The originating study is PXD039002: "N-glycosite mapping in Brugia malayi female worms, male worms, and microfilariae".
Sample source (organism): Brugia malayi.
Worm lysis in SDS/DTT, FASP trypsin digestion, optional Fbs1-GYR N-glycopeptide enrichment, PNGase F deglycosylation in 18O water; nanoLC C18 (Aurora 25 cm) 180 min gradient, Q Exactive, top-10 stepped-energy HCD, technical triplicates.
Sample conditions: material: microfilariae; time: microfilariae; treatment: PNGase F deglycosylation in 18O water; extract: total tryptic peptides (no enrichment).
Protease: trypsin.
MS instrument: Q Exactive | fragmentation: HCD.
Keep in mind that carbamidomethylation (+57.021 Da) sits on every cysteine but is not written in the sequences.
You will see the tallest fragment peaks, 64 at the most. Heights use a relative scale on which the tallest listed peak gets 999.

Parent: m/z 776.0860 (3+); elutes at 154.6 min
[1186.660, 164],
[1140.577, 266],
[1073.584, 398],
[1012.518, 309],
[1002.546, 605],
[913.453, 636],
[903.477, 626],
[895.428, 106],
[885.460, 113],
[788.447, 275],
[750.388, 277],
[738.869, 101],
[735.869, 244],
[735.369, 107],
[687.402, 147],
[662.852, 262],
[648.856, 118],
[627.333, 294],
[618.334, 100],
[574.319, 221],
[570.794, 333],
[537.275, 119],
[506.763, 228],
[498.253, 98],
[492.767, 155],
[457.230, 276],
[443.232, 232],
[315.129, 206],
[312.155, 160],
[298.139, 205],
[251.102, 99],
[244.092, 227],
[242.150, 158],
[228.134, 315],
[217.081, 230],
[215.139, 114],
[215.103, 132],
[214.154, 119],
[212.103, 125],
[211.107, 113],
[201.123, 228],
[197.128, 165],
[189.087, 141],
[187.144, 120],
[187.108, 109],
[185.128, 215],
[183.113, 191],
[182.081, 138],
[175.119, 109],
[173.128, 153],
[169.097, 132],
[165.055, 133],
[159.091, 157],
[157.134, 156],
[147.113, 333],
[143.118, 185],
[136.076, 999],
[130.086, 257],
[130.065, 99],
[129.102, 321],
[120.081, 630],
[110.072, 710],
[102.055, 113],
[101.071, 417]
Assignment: LANHTVNYVQLAVDTLNEAIK
Certainty: 99%
Other contenders: n/a
Monoisotopic mass: 2325.2329 Da
Backbone bonds with an ion: 13 of 20
Observed mass: 2325.236 Da
Labelled peaks: 147.113 [y(1)] | 574.319 [y(5)] | 687.402 [y(6)] | 788.447 [y(7)] | 903.477 [y(8)] | 1002.546 [y(9)] | 1073.584 [y(10)] | 1186.660 [y(11)] | 185.128 [b(2)] | 537.275 [b(5)] | 750.388 [b(7)] | 913.453 [b(8)] | 457.230 [b(8)^2] | 1012.518 [b(9)] | 506.763 [b(9)^2] | 1140.577 [b(10)] | 570.794 [b(10)^2] | 627.333 [b(11)^2] | 662.852 [b(12)^2] | 129.102 [y(1)-H2O] | 130.086 [y(1)-NH3] | 885.460 [y(8)-H2O] | 443.232 [y(8)-H2O^2] | 492.767 [y(9)-H2O^2] | 648.856 [y(12)-H2O^2] | 618.334 [b(6)-H2O] | 498.253 [b(9)-NH3^2] | 157.134 [a(2)] | 173.128 [TV-CO internal] | 183.113 [TV-H2O internal] | 187.108 [VD-CO internal] | 187.144 [TL-CO internal] | 189.087 [DT-CO internal] | 197.128 [TL-H2O internal] | 201.123 [TV internal] | 214.154 [QL-CO internal] | 215.103 [VD internal] | 215.139 [TL internal] | 217.081 [DT internal] | 228.134 [VQ internal] | 242.150 [QL internal] | 244.092 [NE internal] | 315.129 [NEA internal] | 101.071 [imm(Q)] | 102.055 [imm(E)] | 110.072 [imm(H)] | 136.076 [imm(Y)]